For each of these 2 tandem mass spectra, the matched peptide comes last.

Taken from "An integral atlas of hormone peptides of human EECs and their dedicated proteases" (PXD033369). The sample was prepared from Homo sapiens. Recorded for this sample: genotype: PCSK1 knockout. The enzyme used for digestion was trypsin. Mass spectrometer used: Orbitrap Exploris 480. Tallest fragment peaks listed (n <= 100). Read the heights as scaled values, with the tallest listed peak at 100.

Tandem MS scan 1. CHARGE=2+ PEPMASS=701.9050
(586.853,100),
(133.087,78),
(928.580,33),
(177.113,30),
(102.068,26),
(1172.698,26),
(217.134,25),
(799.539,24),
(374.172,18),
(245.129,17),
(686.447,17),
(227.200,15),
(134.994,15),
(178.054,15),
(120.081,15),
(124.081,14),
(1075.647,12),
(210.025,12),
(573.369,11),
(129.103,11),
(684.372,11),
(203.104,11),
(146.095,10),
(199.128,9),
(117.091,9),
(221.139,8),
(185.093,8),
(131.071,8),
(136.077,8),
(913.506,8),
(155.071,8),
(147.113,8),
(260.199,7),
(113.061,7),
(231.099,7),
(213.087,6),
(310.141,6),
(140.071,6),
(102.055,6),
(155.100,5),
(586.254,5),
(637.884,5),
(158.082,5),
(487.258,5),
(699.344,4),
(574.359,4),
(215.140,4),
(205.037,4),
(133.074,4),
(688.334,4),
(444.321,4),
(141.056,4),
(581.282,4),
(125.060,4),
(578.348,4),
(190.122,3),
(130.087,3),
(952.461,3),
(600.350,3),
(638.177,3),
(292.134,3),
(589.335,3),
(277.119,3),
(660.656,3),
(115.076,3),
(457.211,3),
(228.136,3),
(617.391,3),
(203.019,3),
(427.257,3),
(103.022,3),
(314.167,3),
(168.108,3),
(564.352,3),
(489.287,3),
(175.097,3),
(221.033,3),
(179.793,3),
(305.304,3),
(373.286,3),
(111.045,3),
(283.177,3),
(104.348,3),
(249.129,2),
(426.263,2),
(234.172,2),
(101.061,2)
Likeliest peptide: ETPFELIEALLK [confident]
Explained intensity: 43%
Fragment matches: 102.055: a1; 120.081: imm F; 129.103: y1-H2O; 130.087: y1-NH3; 147.113: y1; 203.104: a2; 213.087: b2-H2O; 231.099: b2; 260.199: y2; 310.141: b3-H2O; 373.286: y3; 374.172: internal PFE; 427.257: internal LIEA; 444.321: y4; 457.211: b4-H2O; 487.258: internal PFEL; 573.369: y5; 578.348: y10-NH3++; 586.254: b5-H2O; 586.853: y10++; 686.447: y6; 699.344: b6-H2O; 799.539: y7; 928.580: y8; 1075.647: y9; 1172.698: y10

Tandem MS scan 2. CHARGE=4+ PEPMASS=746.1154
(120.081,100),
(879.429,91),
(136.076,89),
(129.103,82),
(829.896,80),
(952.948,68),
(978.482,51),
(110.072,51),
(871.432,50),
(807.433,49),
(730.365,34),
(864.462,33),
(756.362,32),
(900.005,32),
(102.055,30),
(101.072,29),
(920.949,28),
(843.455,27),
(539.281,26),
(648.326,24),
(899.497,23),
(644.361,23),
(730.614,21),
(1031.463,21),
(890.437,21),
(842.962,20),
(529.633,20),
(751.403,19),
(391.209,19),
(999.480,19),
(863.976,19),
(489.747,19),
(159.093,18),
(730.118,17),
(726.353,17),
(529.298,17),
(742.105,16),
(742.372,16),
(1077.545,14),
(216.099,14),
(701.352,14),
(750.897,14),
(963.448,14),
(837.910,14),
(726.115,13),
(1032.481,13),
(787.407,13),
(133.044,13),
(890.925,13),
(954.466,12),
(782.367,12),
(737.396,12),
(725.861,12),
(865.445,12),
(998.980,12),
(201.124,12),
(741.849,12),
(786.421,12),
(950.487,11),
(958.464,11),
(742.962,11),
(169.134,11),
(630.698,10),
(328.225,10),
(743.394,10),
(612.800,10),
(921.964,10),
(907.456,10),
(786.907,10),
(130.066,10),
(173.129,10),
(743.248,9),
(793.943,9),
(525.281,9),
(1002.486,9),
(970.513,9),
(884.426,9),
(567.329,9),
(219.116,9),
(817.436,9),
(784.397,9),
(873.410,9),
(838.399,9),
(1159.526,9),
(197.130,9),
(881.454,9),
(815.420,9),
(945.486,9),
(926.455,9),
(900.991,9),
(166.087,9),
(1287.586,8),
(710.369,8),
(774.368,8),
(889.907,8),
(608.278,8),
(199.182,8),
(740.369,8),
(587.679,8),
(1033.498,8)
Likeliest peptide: AYRPGVYGNVM[Oxidation]VFTDWIYRQMRADG [probable]
Explained intensity: 43%
Fragment matches: 101.072: imm Q; 120.081: imm F; 136.076: imm Y; 159.093: imm W; 391.209: b3; 489.747: b9++; 539.281: b10++; 612.800: b11++; 644.361: b6; 648.326: y10++; 730.118: precursor-CH4SO++++; 730.365: precursor-CH4SO++++ 13C; 730.614: precursor-CH4SO++++ 13C2; 741.849: precursor-NH3++++; 742.105: precursor-NH3++++ 13C; 756.362: y12++; 829.896: y13++; 879.429: y14++; 907.456: b22+++; 920.949: y15-CH4SO++; 950.487: a9; 952.948: y15++; 978.482: b9; 1002.486: y16++; 1077.545: b10
Further peaks fit a co-eluting peptide: FKDLGEEHFKGLVLIAFSQYLQQC[Carbamidomethyl]PFDEHVK [z=5] - 871.432: y7; 1031.463: y8; 1159.526: y9; 1287.586: y10